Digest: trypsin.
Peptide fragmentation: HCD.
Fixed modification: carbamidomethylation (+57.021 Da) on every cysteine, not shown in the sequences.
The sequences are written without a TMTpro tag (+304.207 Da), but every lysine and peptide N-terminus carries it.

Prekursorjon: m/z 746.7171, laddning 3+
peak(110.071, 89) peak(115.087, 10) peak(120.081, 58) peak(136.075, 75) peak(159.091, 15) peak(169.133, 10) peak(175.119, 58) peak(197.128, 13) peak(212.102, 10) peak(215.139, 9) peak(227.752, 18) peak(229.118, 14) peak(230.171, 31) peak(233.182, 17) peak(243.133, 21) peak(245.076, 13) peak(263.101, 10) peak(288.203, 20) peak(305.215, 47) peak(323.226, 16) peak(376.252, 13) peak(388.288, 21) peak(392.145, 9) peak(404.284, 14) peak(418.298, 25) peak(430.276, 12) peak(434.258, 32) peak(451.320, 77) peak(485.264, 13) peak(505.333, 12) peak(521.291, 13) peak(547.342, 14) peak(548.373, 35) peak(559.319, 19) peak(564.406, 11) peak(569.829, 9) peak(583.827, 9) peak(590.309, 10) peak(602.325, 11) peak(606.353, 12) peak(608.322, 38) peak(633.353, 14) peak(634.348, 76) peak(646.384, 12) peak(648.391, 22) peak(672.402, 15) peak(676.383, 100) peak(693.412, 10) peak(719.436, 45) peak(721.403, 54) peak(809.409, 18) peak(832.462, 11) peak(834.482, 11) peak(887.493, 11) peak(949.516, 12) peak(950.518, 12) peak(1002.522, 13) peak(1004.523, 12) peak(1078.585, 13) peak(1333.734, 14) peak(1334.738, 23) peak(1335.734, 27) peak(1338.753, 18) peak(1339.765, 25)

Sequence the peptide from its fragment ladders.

The 3+ precursor ion, m/z 746.7171, has neutral mass 2237.129 Da.

y-ion series, C-terminus onward, starting at 19.018 (water plus a proton):
y1 175.119: +156.101 = R
y2 288.203: +113.084 = L/I
y4 430.276: +142.073 = a gap consistent with A + A
y5 559.319: +129.043 = E
y6 672.402: +113.083 = L/I
y8 887.493: +215.091 = a gap that may be N + T, or Q + S (this step gives no order)
y9 1002.522: +115.029 = D
MH+ minus the last y ion: 1235.61 = an unread stretch

From the N-terminus, the b series, with one proton (1.007) as its origin:
b2 521.291: +520.284 = a gap that may be D + T, or E + S, after taking off the terminal +304.21 (this step gives no order)
b3 608.322: +87.031 = S
b4 721.403: +113.081 = L/I
b5 834.482: +113.079 = L/I
b6 949.516: +115.034 = D

The complement of y 1002.522 lies 287.11 from b 949.516: an unread stretch

The steps fix <gap 520.284>SLLD<gap 287.11>D<gap 215.091>LE<gap 142.073>LR, where a mass stands for residues that they leave open. I and L are not distinguished.

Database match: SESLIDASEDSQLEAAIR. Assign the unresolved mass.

520.284: (+304.21)-SE, 520.282 by calculation
287.11: ASE, 287.112 by calculation
215.091: SQ, 215.091 by calculation
142.073: AA, 142.074 by calculation
Total: 2237.135 Da calculated, 2237.129 Da from the precursor.

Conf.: 99%
Identified fragments: y1 (175.119), b4 (721.403), intact tag (305.215), b3 (608.322), y2 (288.203), y5 (559.319), y6 (672.402), y9 (1002.522), b2 (521.291), b6 13C (950.518), y4 (430.276), b6 (949.516), b5 (834.482), y8 (887.493), b3-H2O (590.309), a4 (693.412)